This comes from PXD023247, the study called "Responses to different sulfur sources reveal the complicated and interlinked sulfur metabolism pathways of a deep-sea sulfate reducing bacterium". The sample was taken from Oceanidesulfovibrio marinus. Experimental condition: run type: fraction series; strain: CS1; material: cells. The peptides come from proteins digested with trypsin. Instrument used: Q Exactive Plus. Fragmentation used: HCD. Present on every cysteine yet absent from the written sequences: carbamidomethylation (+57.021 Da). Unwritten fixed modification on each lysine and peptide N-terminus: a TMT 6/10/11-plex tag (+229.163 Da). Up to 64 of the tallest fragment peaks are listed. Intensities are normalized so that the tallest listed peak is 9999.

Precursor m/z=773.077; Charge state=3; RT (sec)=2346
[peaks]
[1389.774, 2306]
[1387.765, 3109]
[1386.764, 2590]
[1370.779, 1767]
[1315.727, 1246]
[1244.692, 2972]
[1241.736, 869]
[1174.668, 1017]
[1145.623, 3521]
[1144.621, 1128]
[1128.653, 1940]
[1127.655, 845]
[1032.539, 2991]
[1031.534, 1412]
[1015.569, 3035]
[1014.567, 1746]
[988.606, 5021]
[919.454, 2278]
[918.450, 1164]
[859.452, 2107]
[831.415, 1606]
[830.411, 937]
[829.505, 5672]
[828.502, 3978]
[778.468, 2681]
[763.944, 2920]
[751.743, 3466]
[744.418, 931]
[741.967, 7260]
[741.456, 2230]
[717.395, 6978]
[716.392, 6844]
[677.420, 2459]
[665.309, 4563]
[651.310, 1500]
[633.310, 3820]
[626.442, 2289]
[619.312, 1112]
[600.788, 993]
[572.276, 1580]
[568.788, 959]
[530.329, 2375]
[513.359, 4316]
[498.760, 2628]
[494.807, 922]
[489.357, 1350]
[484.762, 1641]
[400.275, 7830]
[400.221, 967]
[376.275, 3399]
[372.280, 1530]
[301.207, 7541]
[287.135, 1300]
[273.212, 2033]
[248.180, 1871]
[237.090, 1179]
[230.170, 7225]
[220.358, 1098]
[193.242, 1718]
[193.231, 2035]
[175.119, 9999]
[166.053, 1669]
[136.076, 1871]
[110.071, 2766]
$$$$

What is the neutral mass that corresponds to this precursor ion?
2316.209 Da, calculated as (m/z − 1.00728) × 3.

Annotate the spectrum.
376.275  y1
489.357  y2
677.420  y4
778.468  y5
988.606  y7
494.807  y7++
1174.668  y9
859.452  b6
498.760  b7++
572.276  b8++
600.788  b9++
665.309  b10++
400.221  b2-H2O
751.743  precursor-CH4SO+++
110.071  immonium H
230.170  whole tag

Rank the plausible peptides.
MGVQVDHM[Oxidation]GEPLTGMIK, almost certain, 99%
Probable co-eluting peptide: AVILSDGEIIER, charge 2, m/z 772.45; its peaks: y1 175.119, b2 400.275, b3 513.359, y4 530.329, b4 626.442, y6 716.392, b6 828.502, y7 831.415, y8 918.450, b8 1014.567, y9 1031.534, b9 1127.655, y10 1144.621